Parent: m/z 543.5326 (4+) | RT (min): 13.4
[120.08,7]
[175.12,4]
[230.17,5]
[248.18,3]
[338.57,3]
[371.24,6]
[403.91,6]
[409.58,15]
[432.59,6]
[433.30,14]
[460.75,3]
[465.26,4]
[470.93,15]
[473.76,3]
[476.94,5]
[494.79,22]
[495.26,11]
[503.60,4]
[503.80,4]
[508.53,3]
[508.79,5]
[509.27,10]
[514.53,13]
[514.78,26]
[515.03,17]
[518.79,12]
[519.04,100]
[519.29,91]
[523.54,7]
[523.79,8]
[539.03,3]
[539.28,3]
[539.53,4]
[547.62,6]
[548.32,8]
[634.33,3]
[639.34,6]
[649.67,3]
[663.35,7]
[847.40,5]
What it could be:
1) [TMT6plex]-K[TMT6plex]RPRDDS[Phospho]DDDGK[TMT6plex]: 0.99
Elemental formula: C78[13C]12H151N23[15N]3O33P; Calculated mass: 2170.0988 Da; Mass error: +1.1 ppm; Share of listed intensity explained: 54%; Bonds covered: 5 of 11; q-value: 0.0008; Species: Danio rerio; Measured neutral mass: 2170.101 Da
Identified fragments: intact tag = 230.17; b5+++ = 371.24; b6+++ = 409.58; y2 = 433.30; parent-H3PO4++++ = 519.04; parent-H3PO4++++ isotope = 519.29; parent-H2O++++ = 539.03; parent-NH3++++ = 539.28; parent-NH3++++ isotope = 539.53; y3 = 548.32; y4 = 663.35; y6-H3PO4 = 847.40

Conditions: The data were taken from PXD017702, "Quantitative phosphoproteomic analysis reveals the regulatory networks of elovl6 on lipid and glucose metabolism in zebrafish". In terms of species, the sample is from Danio rerio. The study asks how loss of the fatty acid elongase elovl6 rewires lipid and glucose metabolism in zebrafish liver. Livers of wild-type and elovl6 knockout fish (three fish pooled per sample, three samples per genotype) were analysed by transcriptomics, TMT proteomics and TMT phosphoproteomics. These runs are high-pH fractions of one TMT-labelled, phosphopeptide-enriched pool holding both genotypes. Recorded for this sample: material: liver; extract: IMAC phosphopeptide enrichment; tmt mix: wild type and elovl6 knockout livers. Digest: trypsin. Mass spectrometer: Q Exactive Plus. Fragmentation method: HCD.